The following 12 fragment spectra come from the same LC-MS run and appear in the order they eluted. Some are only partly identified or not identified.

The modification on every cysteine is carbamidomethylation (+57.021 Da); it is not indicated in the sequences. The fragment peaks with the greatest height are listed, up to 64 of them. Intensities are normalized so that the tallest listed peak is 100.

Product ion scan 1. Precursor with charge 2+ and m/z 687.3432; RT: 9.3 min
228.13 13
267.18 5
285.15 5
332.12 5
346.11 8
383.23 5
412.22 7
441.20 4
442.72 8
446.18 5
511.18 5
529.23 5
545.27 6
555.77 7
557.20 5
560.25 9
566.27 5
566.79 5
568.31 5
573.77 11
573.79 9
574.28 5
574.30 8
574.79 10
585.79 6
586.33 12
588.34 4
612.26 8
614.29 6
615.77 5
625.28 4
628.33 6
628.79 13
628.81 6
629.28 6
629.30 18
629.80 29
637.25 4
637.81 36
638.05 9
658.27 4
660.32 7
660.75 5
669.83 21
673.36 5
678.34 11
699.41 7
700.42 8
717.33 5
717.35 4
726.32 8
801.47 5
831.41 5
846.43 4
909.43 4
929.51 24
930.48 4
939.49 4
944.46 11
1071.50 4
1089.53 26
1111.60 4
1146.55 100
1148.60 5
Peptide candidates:
1) VQGCETLRPGEK (0.99)
Cleavages seen: 8 of 11
From protein: Semaphorin-4A (SEMA4A, Q9H3S1)
Location: 716-727
Peak identities: {"586.33": "y5+", "699.41": "y6+ +L", "929.51": "y8+ +ET", "1089.53": "y9+ +C", "545.27": "y9++", "1146.55": "y10+ +G", "573.79": "y10++", "637.81": "y11++ +Q", "228.13": "b2+ +VQ", "285.15": "b3+ +G", "944.46": "b8+", "614.29": "b11++ +PGE", "412.22": "y4-H2O+", "568.31": "y5-H2O+", "628.81": "y11-H2O++", "629.30": "y11-NH3++", "557.20": "b5-NH3+", "678.34": "prec-H2O++"}

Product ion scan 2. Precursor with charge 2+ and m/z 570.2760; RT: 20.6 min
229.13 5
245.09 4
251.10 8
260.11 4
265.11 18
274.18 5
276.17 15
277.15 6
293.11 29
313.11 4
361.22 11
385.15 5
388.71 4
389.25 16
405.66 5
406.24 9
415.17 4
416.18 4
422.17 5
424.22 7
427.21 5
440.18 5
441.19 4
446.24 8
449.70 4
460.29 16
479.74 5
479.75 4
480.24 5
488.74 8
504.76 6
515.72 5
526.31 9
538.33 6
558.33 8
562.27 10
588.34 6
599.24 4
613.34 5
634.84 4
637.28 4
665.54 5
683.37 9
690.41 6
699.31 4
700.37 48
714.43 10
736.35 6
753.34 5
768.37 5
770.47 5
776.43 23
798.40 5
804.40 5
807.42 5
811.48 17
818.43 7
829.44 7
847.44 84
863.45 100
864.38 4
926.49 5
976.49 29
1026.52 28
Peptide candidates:
1) YEFSSHITR (0.99)
Cleavages seen: 7 of 8
From protein: DNA-binding protein Ikaros (IKZF1, Q13422)
Location: 503-511
Peak identities: {"276.17": "y2+ +TR", "389.25": "y3+ +I", "526.31": "y4+ +H", "613.34": "y5+ +S", "700.37": "y6+ +S", "847.44": "y7+ +F", "424.22": "y7++", "976.49": "y8+ +E", "488.74": "y8++", "293.11": "b2+ +YE", "440.18": "b3+ +F", "864.38": "b7+", "829.44": "y7-H2O+", "479.74": "y8-H2O++", "480.24": "y8-NH3++", "422.17": "b3-H2O+", "265.11": "a2+"}

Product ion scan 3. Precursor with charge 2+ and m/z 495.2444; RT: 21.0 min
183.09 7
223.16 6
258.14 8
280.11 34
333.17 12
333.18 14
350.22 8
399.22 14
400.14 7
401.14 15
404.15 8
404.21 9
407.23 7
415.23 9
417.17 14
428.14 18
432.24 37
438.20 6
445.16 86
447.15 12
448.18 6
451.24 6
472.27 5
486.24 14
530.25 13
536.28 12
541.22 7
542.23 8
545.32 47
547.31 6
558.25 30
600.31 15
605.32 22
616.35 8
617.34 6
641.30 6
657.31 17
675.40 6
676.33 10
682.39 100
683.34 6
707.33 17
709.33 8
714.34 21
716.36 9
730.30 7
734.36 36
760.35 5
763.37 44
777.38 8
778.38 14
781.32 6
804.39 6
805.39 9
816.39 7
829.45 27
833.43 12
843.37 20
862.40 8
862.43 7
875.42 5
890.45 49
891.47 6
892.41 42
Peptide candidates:
1) CFHLVGEK (0.99)
Cleavages seen: 7 of 7
From protein: Gasdermin-B (GSDMB, Q8TAX9)
Location: 36-43
Peak identities: {"333.18": "y3+ +GEK", "432.24": "y4+ +V", "545.32": "y5+ +L", "682.39": "y6+ +H", "829.45": "y7+ +F", "415.23": "y7++", "445.16": "b3+ +CFH", "558.25": "b4+ +L", "657.31": "b5+ +V", "714.34": "b6+ +G", "843.37": "b7+ +E", "258.14": "y2-H2O+", "280.11": "a2+", "417.17": "a3+", "530.25": "a4+", "486.24": "prec-H2O++", "350.22": "internal HLV", "399.22": "internal LVGE"}

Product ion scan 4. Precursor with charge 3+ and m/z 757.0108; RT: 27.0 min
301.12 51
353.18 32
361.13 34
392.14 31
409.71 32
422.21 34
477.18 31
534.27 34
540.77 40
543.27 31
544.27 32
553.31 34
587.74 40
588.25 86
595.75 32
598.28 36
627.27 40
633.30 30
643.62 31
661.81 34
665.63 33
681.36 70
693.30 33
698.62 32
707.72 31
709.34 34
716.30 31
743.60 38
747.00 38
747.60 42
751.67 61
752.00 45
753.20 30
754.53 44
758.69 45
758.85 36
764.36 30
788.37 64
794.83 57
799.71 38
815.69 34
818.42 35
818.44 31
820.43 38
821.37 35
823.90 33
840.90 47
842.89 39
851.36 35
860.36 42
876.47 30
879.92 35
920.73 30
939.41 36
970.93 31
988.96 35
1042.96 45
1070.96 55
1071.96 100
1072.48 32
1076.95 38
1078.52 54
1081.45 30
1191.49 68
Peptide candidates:
1) KGGSEESLCDQPYHEIYTR (0.90)
Cleavages seen: 6 of 18
From protein: Lymphocyte antigen 75 (LY75, O60449)
Location: 142-160
Peak identities: {"681.36": "y5+", "818.42": "y6+ +H", "409.71": "y6++", "1078.52": "y8+ +PY", "1070.96": "y18++", "588.25": "b6+", "788.37": "b8+ +SL", "1191.49": "b11+ +CDQ", "794.83": "b14++ +PYH", "587.74": "b11-NH3++"}

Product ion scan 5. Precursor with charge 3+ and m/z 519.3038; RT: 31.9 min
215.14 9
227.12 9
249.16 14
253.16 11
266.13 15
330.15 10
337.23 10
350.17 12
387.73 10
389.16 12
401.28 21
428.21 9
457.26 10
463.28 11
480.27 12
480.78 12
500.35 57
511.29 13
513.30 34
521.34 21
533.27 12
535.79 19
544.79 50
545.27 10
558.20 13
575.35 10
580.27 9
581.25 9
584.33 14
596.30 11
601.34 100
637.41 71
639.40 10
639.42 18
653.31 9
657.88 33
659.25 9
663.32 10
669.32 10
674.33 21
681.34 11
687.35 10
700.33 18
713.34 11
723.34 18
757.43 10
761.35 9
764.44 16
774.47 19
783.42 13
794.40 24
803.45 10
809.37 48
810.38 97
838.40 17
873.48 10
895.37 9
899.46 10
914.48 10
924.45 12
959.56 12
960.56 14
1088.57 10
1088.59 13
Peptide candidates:
1) QLILEGQHHVILR (0.99)
Cleavages seen: 8 of 12
From protein: Trafficking protein particle complex subunit 8 (TRAPPC8, Q9Y2L5)
Location: 1254-1266
Peak identities: {"401.28": "y3+ +ILR", "500.35": "y4+ +V", "637.41": "y5+ +H", "774.47": "y6+ +H", "387.73": "y6++", "480.27": "y8++ +GQ", "1088.59": "y9+ +E", "544.79": "y9++", "601.34": "y10++ +L", "657.88": "y11++ +I", "535.79": "y9-H2O++", "513.30": "prec-H2O+++", "428.21": "internal LEGQ", "480.78": "y8++ isotope"}

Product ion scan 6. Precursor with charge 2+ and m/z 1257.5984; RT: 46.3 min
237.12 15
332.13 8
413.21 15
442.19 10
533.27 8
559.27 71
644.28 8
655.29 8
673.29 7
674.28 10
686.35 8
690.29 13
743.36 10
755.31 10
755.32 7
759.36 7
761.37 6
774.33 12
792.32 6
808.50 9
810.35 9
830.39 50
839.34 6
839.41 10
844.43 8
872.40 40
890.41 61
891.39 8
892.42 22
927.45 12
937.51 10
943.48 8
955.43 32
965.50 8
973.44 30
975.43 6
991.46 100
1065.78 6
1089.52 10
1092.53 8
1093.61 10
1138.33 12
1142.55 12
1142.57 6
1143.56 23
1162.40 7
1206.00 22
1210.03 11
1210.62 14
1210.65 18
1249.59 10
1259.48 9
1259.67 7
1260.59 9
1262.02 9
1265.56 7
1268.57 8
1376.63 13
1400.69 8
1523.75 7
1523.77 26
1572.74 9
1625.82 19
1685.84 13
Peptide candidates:
1) TETGATETVTPSEAPVLAAEPEADK (0.90)
Cleavages seen: 9 of 24
From protein: Thioredoxin domain-containing protein 5 (TXNDC5, Q8NBS9)
Location: 297-321
Peak identities: {"559.27": "y5+", "759.36": "y7+ +AE", "830.39": "y8+ +A", "943.48": "y9+ +L", "1210.62": "y12+ +APV", "1523.77": "y15+ +PSE", "1142.57": "y23++", "690.29": "b7+", "890.41": "b9+ +TV", "991.46": "b10+ +T", "442.19": "b5-H2O+", "872.40": "b9-H2O+", "973.44": "b10-H2O+"}

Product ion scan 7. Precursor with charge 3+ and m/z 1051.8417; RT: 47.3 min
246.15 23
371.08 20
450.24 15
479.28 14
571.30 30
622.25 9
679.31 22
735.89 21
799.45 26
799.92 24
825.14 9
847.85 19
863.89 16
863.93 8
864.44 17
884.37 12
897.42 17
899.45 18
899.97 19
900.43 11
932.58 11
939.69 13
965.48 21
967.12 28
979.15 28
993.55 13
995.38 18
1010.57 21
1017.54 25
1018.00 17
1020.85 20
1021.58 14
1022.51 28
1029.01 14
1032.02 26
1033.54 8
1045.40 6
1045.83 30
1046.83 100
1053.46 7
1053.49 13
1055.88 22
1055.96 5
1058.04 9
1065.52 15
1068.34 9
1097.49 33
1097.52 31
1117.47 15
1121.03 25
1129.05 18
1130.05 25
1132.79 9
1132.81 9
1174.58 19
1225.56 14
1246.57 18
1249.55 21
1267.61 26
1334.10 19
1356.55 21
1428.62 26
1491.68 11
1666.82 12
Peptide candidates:
1) VQHLALHAFHNTEVEAMQAESCYQLAR (0.90)
Cleavages seen: 10 of 26
From protein: RNA polymerase-associated protein CTR9 homolog (CTR9, Q6PD62)
Location: 288-314
Peak identities: {"246.15": "y2+ +AR", "897.42": "y7+", "1097.49": "y9+ +AE", "1225.56": "y10+ +Q", "1246.57": "y21++", "799.45": "b7+", "1017.54": "b9+ +AF", "863.93": "b15++", "899.45": "b16++ +A", "1029.01": "b18++ +MQ", "1129.05": "b20++ +AE", "1334.10": "b23++ +SCY", "884.37": "y15-NH3++", "1045.83": "prec-H2O+++", "450.24": "internal QHLA"}

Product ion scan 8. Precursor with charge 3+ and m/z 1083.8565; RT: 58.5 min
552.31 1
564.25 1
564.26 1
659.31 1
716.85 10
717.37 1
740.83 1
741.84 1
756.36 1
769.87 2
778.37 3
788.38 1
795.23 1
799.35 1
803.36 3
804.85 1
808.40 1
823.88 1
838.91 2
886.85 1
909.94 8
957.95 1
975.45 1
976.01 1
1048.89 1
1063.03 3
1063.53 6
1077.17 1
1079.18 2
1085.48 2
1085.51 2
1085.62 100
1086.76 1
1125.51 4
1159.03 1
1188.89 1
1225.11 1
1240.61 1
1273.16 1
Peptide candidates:
1) VGGVSPEEHPAPEVSTPFPPLPPEPEGGGEEK (0.60)
Peak identities: {"1125.51": "y11+", "716.85": "y14++ +PPL", "838.91": "y16++ +PF", "957.95": "b19++", "1063.03": "b21++ +PL", "659.31": "y13-H2O++", "778.37": "b16-H2O++", "1063.53": "b21++ isotope"}

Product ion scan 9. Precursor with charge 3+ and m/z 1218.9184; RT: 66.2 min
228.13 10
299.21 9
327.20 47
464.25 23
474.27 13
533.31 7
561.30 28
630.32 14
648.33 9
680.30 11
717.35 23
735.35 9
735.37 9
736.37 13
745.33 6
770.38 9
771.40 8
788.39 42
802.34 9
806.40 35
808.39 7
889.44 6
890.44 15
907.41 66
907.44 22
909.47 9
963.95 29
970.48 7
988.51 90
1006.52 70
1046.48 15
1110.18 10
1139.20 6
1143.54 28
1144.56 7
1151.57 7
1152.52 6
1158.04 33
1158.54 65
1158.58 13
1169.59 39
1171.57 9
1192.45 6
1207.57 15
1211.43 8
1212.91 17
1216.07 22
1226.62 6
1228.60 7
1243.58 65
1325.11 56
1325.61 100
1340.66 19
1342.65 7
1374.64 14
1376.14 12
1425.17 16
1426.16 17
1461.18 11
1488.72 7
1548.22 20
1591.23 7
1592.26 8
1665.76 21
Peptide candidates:
1) NLVFSSSATVYGNPQYLPLDEAHPTGGCTNPYGK (0.99)
Cleavages seen: 18 of 33
From protein: UDP-glucose 4-epimerase (GALE, Q14376)
Location: 126-159
Peak identities: {"464.25": "y4+", "680.30": "y13++", "802.34": "y15++ +DE", "907.41": "y17++ +PL", "963.95": "y18++ +L", "1158.04": "y21++ +PQY", "1243.58": "y23++ +GN", "1325.11": "y24++ +Y", "1374.64": "y25++ +V", "1425.17": "y26++ +T", "1591.23": "y30++", "1110.18": "y31+++ +F", "228.13": "b2+ +NL", "327.20": "b3+ +V", "474.27": "b4+ +F", "561.30": "b5+ +S", "648.33": "b6+ +S", "735.37": "b7+ +S", "806.40": "b8+ +A", "907.44": "b9+ +T", "1006.52": "b10+ +V", "1169.59": "b11+ +Y", "1226.62": "b12+ +G", "1340.66": "b13+ +N", "1488.72": "b28++", "630.32": "b6-H2O+", "717.35": "b7-H2O+", "788.39": "b8-H2O+", "889.44": "b9-H2O+", "988.51": "b10-H2O+", "1151.57": "b11-H2O+", "1342.65": "b25-H2O++", "299.21": "a3+", "533.31": "a5+", "1212.91": "prec-H2O+++", "1158.54": "y21++ isotope", "1325.61": "y24++ isotope"}

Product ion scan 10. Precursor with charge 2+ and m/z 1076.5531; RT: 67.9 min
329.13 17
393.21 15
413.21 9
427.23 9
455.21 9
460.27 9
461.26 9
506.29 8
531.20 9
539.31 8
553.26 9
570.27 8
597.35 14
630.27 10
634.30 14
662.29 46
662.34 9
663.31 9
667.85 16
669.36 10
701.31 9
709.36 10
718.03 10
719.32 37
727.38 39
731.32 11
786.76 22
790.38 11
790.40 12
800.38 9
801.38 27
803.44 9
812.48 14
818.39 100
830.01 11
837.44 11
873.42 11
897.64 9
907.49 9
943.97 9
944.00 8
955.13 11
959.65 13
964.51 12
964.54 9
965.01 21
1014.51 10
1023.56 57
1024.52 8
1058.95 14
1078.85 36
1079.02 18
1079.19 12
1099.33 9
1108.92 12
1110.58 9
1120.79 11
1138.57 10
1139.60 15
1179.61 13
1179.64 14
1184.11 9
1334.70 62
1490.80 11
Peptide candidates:
1) ACVSMLGVPVDPDTLHATLR (0.90)
Cleavages seen: 6 of 19
From protein: E3 ubiquitin-protein ligase HUWE1 (HUWE1, Q7Z6Z7)
Location: 1761-1780
Peak identities: {"597.35": "y5+", "1023.56": "y9+", "1138.57": "y10+ +D", "1334.70": "y12+ +PV", "667.85": "y12++", "1490.80": "y14+ +GV", "662.29": "b6+", "719.32": "b7+ +G", "818.39": "b8+ +V", "1014.51": "b10+ +PV", "531.20": "b5-H2O+", "701.31": "b7-H2O+", "800.38": "b8-H2O+", "873.42": "b17-H2O++", "634.30": "a6+"}

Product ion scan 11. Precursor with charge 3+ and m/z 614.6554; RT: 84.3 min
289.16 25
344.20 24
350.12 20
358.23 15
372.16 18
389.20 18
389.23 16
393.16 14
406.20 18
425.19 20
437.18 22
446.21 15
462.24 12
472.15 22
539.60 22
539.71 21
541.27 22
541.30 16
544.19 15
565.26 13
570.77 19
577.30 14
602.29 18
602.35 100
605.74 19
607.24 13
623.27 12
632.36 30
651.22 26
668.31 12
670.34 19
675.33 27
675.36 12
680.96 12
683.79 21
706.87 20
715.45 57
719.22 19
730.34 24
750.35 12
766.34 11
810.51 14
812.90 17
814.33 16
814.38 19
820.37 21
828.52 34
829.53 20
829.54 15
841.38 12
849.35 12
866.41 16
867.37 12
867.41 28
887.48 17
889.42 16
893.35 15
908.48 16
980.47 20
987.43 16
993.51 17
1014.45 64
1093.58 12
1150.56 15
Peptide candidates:
1) YGSSLEFTELLTLVNR (0.90)
Cleavages seen: 4 of 15
From protein: Caspase-6 (CASP6, P55212)
Location: 239-254
Peak identities: {"289.16": "y2+ +NR", "602.35": "y5+ +TLV", "715.45": "y6+ +L", "358.23": "y6++", "828.52": "y7+ +L", "1014.45": "b9+", "810.51": "y7-H2O+", "766.34": "b7-H2O+", "867.37": "b8-H2O+"}

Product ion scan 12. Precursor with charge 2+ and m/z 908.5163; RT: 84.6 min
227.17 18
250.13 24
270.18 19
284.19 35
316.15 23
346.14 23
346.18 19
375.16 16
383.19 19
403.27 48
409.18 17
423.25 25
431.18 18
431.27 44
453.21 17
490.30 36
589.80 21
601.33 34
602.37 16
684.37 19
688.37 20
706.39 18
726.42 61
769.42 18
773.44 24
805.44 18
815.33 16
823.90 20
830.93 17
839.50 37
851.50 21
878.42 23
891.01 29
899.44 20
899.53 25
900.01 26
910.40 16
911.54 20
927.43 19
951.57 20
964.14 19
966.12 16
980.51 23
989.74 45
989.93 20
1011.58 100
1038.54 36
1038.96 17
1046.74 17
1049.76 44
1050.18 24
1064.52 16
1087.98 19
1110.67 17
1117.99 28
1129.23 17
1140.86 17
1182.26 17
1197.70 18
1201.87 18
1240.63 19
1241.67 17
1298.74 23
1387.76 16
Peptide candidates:
1) IIGFSTSVTALGFVLYK (0.99)
Cleavages seen: 8 of 16
From protein: Amine oxidase [flavin-containing] A (MAOA, P21397)
Location: 504-520
Peak identities: {"423.25": "y3+ +LYK", "726.42": "y6+ +GFV", "839.50": "y7+ +L", "1011.58": "y9+ +TA", "1110.67": "y10+ +V", "1197.70": "y11+ +S", "1298.74": "y12+ +T", "431.27": "b4+", "706.39": "b7+ +STS", "805.44": "b8+ +V", "684.37": "y13-H2O++", "601.33": "b6-H2O+", "688.37": "b7-H2O+", "403.27": "a4+", "900.01": "prec-NH3++"}

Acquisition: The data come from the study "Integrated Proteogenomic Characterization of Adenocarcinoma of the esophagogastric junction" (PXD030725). Species: Homo sapiens. The proteins had been digested by trypsin. The mass spectrometer used for acquisition was autoflex.